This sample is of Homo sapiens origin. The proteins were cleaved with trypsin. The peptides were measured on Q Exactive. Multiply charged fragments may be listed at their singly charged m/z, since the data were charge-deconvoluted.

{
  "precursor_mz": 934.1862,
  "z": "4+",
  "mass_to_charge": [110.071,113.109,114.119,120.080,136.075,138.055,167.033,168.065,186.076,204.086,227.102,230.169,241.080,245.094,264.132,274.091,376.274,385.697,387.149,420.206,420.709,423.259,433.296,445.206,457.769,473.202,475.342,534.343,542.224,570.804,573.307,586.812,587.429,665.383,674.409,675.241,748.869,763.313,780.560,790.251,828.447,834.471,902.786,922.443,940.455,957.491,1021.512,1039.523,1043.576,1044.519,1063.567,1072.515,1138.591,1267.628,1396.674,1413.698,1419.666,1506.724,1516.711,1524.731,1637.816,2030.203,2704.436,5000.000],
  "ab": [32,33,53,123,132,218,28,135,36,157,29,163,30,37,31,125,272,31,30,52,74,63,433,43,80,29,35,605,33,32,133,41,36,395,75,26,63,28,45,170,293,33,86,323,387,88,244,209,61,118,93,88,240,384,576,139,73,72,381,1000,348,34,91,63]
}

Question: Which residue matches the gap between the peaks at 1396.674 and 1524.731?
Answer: A residue mass of 128.059, that of glutamine (Q), matches the observed gap of 128.057.

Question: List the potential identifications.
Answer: {"(tmt)-DIDHETVVEEQIIGENS(ph)PPDYSEYMTGK(tmt)": "confident, 99%"}

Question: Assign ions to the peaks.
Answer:
mz,ion
376.274,y1
433.296,y2
534.343,y3
665.383,y4
828.447,y5
957.491,y6
1044.519,y7
1419.666,y10
1516.711,y11
573.307,b3
420.206,b5(2+)
940.455,b6
1039.523,b7
1138.591,b8
1267.628,b9
1396.674,b10
1524.731,b11
1637.816,b12
922.443,b6-18
1021.512,b7-18
1506.724,b11-18
387.149,internal-EEQ
473.202,internal-PPDY
110.071,H immonium
136.075,Y immonium
230.169,whole tag

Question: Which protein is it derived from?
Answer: Transcriptional repressor protein YY1 (YY1, P25490), residues 231 to 258.

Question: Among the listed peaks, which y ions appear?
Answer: y1, y2, y3, y4, y5, y6, y7, y10 and y11.

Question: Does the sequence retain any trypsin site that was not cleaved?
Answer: The peptide contains none.